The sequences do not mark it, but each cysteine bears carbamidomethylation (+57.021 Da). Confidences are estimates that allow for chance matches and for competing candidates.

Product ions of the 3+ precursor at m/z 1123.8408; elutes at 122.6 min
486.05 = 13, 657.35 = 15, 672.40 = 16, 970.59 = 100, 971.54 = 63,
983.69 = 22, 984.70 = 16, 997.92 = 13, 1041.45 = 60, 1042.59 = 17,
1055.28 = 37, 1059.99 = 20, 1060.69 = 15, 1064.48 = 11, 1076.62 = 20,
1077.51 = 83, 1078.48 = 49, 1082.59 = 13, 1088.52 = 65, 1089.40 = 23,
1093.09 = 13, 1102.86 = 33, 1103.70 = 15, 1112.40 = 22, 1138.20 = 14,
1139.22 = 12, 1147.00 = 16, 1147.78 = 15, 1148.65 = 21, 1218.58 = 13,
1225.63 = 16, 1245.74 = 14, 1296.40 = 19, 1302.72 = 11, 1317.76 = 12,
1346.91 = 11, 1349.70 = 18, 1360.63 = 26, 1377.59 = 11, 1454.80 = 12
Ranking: {"LDEKGEPTLELNDDGGYFDLAP[+15.9949]TDLGENCR": "35%"}
Annotation: 1077.51 y9 | 1078.48 y9 M+1 | 1055.28 b19^2 | 1112.40 b10 | 983.69 b9 | 1148.65 y10 | 1349.70 y24^2 | 672.40 b6 | 1147.00 b21^2 | 1225.63 b11 | 984.70 b9 M+1 | 1138.20 b21-18^2 | 997.92 b18^2 | 1454.80 b13 | 1302.72 b24-18^2

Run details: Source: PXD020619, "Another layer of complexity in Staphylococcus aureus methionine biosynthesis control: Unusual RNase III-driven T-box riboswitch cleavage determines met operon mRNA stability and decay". The specimen is from Staphylococcus aureus subsp. aureus str. Newman. Experimental condition: strain: Newman; material: cells; medium: chemically defined medium without methionine; treatment: methionine addition after methionine deprivation; dose: 10 mM methionine; time: 60 min after methionine addition; method: Orbitrap Elite, label-free. Enzyme: trypsin. Fragmentation by CID. Expect fragment mass errors of up to 0.5 m/z.